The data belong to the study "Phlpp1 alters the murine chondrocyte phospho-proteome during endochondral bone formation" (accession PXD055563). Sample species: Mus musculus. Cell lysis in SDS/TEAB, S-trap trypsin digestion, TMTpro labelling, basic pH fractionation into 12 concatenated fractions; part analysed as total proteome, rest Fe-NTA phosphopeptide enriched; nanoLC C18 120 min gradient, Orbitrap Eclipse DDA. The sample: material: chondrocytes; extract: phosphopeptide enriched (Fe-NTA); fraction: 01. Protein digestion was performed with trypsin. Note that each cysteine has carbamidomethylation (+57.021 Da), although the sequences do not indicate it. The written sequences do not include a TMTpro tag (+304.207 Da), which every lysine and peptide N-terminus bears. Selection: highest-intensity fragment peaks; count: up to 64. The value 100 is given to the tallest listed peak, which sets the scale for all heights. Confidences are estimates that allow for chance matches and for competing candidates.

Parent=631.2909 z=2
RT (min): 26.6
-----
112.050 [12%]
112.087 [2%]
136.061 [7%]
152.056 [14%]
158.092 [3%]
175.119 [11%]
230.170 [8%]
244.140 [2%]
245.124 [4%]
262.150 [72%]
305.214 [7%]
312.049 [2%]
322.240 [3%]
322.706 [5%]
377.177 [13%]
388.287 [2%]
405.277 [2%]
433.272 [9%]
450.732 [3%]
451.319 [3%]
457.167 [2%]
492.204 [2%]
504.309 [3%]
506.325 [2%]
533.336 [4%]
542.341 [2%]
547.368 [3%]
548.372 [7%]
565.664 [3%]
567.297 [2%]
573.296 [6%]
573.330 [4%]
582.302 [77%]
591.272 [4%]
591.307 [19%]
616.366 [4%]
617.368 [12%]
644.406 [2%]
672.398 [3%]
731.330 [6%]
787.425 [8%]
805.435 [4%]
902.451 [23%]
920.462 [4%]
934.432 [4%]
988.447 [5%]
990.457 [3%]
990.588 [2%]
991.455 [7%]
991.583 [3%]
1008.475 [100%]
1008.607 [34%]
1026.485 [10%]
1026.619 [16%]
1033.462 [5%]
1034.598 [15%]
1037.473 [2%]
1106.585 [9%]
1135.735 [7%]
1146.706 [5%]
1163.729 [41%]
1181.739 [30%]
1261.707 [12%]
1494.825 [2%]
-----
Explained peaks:
parent-H3PO4++ 582.302
y2+ 262.150
b6-H3PO4+ 902.451
y3+ 377.177
y1+ 175.119
b1+ 433.272
b5-H3PO4+ 787.425
intact tag 305.214
y7-H3PO4+ 731.330
b3-H3PO4+ 573.330
y5+ 591.272
y2-NH3+ 245.124
y1-NH3+ 158.092
b4-H3PO4+ 672.398
b2+ 504.309
y4+ 492.204
a1+ 405.277
imm(R-NH3) 112.087
y2-H2O+ 244.140
Candidate: QAS[+79.9663]VDDSR
How sure: firm, 99%
PTMs: phosphorylation on S3; Monoisotopic mass: 1260.5672 Da; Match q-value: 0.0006; Protein match: Protein phosphatase Slingshot homolog 3 (Ssh3, Q8K330); Location: 637-644; Protein's organism: Mus musculus; Measured neutral mass: 1260.567 Da; Order not shown by the fragments: none